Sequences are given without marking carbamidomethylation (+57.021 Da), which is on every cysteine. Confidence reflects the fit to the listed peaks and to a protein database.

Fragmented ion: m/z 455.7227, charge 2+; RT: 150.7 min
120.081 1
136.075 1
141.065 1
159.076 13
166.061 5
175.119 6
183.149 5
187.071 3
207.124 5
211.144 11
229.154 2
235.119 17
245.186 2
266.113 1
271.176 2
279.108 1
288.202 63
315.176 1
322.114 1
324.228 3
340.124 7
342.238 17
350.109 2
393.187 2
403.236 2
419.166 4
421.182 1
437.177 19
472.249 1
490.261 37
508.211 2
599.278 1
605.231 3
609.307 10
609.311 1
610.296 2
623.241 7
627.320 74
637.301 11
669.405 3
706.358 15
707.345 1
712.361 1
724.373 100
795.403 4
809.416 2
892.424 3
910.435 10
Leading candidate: DAPHSDLR
Estimated confidence: 99%
Modifications: none; Mass error: +0.4 ppm; Bond coverage: 7 of 7; Observed mass: 909.431 Da
Ions assigned:
| m/z | ion |
|---|---|
| 159.076 | a2 |
| 175.119 | y1 |
| 187.071 | b2 |
| 207.124 | int PH-CO |
| 235.119 | int PH |
| 266.113 | b3-H2O |
| 271.176 | y2-NH3 |
| 288.202 | y2 |
| 322.114 | int HSD-H2O |
| 340.124 | int HSD |
| 393.187 | a4 |
| 421.182 | b4 |
| 437.177 | int PHSD |
| 472.249 | y4-H2O |
| 490.261 | y4 |
| 508.211 | b5 |
| 605.231 | b6-H2O |
| 609.311 | y5-H2O |
| 610.296 | y5-NH3 |
| 623.241 | b6 |
| 627.320 | y5 |
| 706.358 | y6-H2O |
| 707.345 | y6-NH3 |
| 724.373 | y6 |
| 795.403 | y7 |
| 910.435 | precursor |

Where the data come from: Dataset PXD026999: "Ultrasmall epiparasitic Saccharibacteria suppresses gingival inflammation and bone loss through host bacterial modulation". The sample is from Schaalia odontolytica. Experimental condition: material: cell wall; medium: brain heart infusion (BHI) broth; time: 24 h growth; extract: mutanolysin-released cell wall proteins. Peptides were generated by digestion with trypsin. MS used: Orbitrap Fusion.